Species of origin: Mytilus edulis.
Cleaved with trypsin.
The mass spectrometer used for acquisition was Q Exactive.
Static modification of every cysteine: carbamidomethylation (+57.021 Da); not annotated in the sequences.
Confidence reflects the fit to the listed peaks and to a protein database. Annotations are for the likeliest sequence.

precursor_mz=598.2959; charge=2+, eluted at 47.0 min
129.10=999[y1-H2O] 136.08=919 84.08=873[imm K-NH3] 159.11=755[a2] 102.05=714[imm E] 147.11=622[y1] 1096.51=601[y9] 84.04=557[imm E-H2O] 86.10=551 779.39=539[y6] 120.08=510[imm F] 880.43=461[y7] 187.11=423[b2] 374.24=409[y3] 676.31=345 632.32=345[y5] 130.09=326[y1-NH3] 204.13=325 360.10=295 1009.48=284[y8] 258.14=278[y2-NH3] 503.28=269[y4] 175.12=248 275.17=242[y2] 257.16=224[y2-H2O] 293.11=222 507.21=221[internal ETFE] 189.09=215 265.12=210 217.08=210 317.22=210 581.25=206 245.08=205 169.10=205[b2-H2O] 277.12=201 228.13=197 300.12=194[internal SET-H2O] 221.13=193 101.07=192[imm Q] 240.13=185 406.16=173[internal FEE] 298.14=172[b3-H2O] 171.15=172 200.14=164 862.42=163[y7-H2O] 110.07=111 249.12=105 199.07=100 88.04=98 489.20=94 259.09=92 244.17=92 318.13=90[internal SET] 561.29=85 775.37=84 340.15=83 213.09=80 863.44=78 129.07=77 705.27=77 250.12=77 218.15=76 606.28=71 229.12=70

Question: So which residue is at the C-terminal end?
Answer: That is lysine (K).

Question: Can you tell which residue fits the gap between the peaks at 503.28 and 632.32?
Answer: It works out to 129.04, which fits glutamate (E) (residue mass 129.04).

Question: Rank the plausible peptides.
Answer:
1. VSETFEEVQK (0.99)

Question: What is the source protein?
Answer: TIM44 (MEDL_51466, A0A8S3U6B7), residues 142 to 151.